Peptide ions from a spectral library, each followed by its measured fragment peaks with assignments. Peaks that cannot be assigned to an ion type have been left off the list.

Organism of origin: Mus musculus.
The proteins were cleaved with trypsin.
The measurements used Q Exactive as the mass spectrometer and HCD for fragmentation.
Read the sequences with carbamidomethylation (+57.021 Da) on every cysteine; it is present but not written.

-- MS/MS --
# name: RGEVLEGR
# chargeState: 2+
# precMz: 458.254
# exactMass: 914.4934
# mz	RA	annotation
72.082	270	immonium V
84.045	98	immonium E-H2O
86.097	340	immonium L/I
102.055	221	immonium E
112.087	280	immonium R-NH3
157.109	158	y1-H2O
158.093	227	y1-NH3
159.077	83	int. GE-CO
175.119	346	y1
187.072	49	int. GE
215.114	197	y2-NH3
232.141	999	y2
343.172	94	b3
442.243	86	b4
449.743	631	p-NH3^2
538.300	56	b5-NH3
573.332	65	y5
656.374	150	a6
684.369	363	b6
759.401	265	y7
Estimated probability: 0.99